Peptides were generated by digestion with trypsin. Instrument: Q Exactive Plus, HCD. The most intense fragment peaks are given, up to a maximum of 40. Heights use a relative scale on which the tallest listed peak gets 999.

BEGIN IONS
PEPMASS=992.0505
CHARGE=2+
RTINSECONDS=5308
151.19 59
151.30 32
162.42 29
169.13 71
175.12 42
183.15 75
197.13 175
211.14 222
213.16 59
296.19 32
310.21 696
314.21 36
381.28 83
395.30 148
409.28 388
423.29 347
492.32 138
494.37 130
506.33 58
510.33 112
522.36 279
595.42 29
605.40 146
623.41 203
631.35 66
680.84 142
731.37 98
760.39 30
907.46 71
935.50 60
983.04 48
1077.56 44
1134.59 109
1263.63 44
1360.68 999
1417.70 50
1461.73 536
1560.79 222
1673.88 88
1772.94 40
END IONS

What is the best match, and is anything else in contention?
{"IPVLVTPEGGIFESNAIAR": "99%"}

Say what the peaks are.
y(1) at 175.12, y(6) at 631.35, y(7) at 760.39, y(8) at 907.46, y(10) at 1077.56, y(11) at 1134.59, y(12) at 1263.63, y(13) at 1360.68, y(13)^2+ at 680.84, y(14) at 1461.73, y(14)^2+ at 731.37, y(15) at 1560.79, y(16) at 1673.88, y(17) at 1772.94, y(18)^2+ at 935.50, b(2) at 211.14, b(3) at 310.21, b(4) at 423.29, b(5) at 522.36, b(6) at 623.41, b(6)-H2O at 605.40, a(2) at 183.15, a(4) at 395.30, a(5) at 494.37, a(6) at 595.42, precursor-H2O^2+ at 983.04, internal-PV-CO at 169.13, internal-PV at 197.13, internal-VL at 213.16, internal-LVT-H2O at 296.19, internal-LVT at 314.21, internal-PVLV at 409.28, internal-PVLVT at 510.33

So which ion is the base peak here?
m/z 1360.68 is due to y(13), that is, the last 13 residues (PEGGIFESNAIAR), charge 1+.

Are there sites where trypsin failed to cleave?
Zero missed sites.